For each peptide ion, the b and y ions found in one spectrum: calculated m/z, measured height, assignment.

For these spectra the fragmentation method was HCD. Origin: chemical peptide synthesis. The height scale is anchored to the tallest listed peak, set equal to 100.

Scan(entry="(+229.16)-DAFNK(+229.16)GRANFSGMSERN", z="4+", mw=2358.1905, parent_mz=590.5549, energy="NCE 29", mz=np.array([133.06,289.16,345.20,416.23,416.58,418.20,440.26,478.27,505.24,517.81,527.30,546.32,556.31,563.30,575.31,618.99,636.28,648.01,648.66,672.34,691.02,693.30,780.33,927.40,1112.48]), intensity=np.array([41,52,57,23,42,10,7,30,34,39,17,25,34,24,56,57,14,53,31,61,100,38,30,11,7]), annotation=["y1","y2","b1","b2","b7^3","y3","b8^3","b9^3","y4","b5^2","b10^3","b6^2","b11^3","b3","b12^3","b13^3","y5","b14^3","y15^3","y16^3","b15^3","y6","y7","y8","y10"])

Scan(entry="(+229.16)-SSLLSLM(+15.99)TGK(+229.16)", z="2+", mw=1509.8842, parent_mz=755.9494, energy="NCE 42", mz=np.array([317.20,376.28,404.23,433.30,517.32,534.34,630.40,681.38,717.43,830.52,881.50,977.55]), intensity=np.array([38,14,87,78,100,39,71,2,67,19,1,1]), annotation=["b1","y1","b2","y2","b3","y3","b4","y4","b5","b6","y6","b7"])

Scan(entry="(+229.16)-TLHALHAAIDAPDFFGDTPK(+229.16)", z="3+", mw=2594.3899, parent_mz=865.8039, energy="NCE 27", mz=np.array([376.28,451.77,473.33,487.29,522.81,574.38,579.35,626.82,636.87,672.39,746.42,765.48,778.43,851.96,893.49,925.49,1040.56,1252.64]), intensity=np.array([12,25,38,50,75,25,25,25,100,100,38,12,25,25,12,12,12,38]), annotation=["y1","b6^2","y2","b7^2","b8^2","y3","b9^2","y9^2","b10^2","b11^2","y5","b5","b13^2","b14^2","y6","b15^2","y7","y9"])

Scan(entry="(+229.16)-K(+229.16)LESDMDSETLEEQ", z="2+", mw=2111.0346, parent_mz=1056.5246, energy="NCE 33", mz=np.array([147.08,276.12,587.43,619.29,639.34,682.86,700.51,747.38,797.91,829.55,854.45,918.97,983.49,1031.61,1162.65,1277.68,1364.71,1493.76,1594.80]), intensity=np.array([22,8,14,3,71,20,5,71,100,6,46,74,39,16,3,14,2,9,3]), annotation=["y1","y2","b1","y5","b7^2","b8^2","b2","b9^2","b10^2","b3","b11^2","b12^2","b13^2","b5","b6","b7","b8","b9","b10"])

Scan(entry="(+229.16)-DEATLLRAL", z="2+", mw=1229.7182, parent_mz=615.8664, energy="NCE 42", mz=np.array([132.10,203.14,345.20,359.24,472.32,474.24,514.80,545.28,550.32,585.41,646.32,686.46,757.49,759.41,872.49,886.54]), intensity=np.array([11,10,39,10,10,29,34,39,6,6,100,6,21,76,24,44]), annotation=["y1","y2","b1","y3","y4","b2","b7^2","b3","b8^2","y5","b4","y6","y7","b5","b6","y8"])